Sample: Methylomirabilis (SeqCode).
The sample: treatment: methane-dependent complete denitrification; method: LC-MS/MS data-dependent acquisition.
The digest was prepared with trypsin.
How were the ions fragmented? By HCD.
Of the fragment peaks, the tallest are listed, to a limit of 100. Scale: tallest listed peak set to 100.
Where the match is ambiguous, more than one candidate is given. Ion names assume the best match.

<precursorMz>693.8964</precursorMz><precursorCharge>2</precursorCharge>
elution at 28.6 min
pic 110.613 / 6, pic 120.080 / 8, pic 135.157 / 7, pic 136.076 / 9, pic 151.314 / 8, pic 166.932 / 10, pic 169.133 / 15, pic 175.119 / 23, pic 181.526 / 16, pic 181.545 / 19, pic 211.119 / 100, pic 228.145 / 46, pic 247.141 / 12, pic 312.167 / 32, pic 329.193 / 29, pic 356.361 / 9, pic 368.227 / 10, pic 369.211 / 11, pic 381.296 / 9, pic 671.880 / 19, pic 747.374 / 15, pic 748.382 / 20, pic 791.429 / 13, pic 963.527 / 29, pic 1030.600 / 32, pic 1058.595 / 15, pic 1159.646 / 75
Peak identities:
  136.08 imm(Y)
  175.12 y1
  211.12 b2-NH3
  228.15 b2
  312.17 y3-NH3
  329.19 y3
  369.21 int. PVTA
  963.53 y9
  1030.60 a10
  1058.60 b10
  1159.65 y11
Peptide: ARPVTAVYTVPGR [good, 90%]
Chemical formula: C62H103N19O17
Theoretical neutral mass: 1385.7779 Da
Precursor error: +0.2 ppm
Matched intensity: 67%
Stretches of unproven order: A1-R2, P3-V4, T5-V10, P11-G12